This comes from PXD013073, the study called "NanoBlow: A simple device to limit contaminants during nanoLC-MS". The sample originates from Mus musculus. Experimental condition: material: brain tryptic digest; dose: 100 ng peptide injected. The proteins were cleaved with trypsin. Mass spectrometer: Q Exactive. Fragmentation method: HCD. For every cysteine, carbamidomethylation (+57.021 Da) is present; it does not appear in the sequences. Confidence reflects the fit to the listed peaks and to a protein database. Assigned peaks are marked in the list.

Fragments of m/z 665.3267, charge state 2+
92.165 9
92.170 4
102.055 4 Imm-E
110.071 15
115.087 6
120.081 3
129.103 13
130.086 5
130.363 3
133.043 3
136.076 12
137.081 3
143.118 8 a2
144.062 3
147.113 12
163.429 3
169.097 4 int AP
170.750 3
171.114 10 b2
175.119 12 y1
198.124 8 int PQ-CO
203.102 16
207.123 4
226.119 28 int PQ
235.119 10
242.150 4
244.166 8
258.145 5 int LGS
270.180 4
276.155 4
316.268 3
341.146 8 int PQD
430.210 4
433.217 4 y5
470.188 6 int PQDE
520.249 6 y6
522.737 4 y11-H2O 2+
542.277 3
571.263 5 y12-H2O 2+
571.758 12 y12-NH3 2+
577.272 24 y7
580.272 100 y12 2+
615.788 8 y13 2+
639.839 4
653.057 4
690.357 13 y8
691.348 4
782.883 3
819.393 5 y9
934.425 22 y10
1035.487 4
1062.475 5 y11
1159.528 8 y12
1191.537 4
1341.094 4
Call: VAPQDELGSGGGSR
Confidence in the match: high, 99%
Mods: none; Chemical formula: C53H88N18O22; Theoretical neutral mass: 1328.6321 Da; Cleavages seen: 10 of 13; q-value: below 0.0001; Taxon: Mus musculus; Measured neutral mass: 1328.639 Da; Order not shown by the fragments: G10-S13